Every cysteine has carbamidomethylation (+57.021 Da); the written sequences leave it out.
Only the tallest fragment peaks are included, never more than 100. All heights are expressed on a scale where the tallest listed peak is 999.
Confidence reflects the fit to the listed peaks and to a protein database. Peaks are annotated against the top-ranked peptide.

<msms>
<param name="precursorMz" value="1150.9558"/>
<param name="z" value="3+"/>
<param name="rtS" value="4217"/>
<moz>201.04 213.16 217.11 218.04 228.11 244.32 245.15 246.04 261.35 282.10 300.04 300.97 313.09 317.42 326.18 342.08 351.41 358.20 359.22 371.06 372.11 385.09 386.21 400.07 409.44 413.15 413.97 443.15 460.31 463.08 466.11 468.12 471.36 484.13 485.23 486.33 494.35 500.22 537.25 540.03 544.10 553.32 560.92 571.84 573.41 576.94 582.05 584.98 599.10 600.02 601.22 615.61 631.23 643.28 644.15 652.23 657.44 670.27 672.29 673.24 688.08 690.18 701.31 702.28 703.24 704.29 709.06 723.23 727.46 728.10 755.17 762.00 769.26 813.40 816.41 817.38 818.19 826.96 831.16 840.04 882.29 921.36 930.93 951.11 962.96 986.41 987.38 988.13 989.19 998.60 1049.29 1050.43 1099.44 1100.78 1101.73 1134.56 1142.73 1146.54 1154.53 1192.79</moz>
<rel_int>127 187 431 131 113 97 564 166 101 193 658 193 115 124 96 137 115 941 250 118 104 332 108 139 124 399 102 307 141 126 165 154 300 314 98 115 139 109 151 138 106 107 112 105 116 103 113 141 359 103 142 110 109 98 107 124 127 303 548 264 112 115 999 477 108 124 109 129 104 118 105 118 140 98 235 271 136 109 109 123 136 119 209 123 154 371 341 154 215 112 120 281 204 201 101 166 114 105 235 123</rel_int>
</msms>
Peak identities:
y6 701.31
y7 +D 816.41
y9 +GL 986.41
y10 +I 1099.44
y12 2+ +PF 672.29
b2 +LM 245.15
b3 +L 358.20
b4 +I 471.36
b5 +Q 599.10
b6 +A 670.27
b7 +F 817.38
b10 2+ +LSK 573.41
a2 217.11
b3 13C 359.22
b5 13C 600.02
y6 13C 702.28
b7 13C 818.19
Assignment: LMLIQAFLSKPDMYVIDEPFIGLDPISTKR
Probability: 90%
Other contenders: none
Elemental formula: C160H256N36O44S2
Calculated monoisotopic mass: 3449.8343 Da
Species: Bacillus subtilis
Precursor neutral mass: 3449.846 Da

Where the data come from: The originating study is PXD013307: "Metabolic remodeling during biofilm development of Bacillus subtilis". The specimen is from Bacillus subtilis subsp. subtilis NCIB 3610 = ATCC 6051 = DSM 10. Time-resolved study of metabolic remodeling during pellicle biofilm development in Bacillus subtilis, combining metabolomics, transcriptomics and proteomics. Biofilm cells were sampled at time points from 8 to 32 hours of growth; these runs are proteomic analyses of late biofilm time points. Sample conditions: strain: NCIB 3610; material: pellicle biofilm cells; time: 32 h. Digestion protease: trypsin. Fragmentation mode: HCD. Fragment m/z values are accurate only to about 0.5.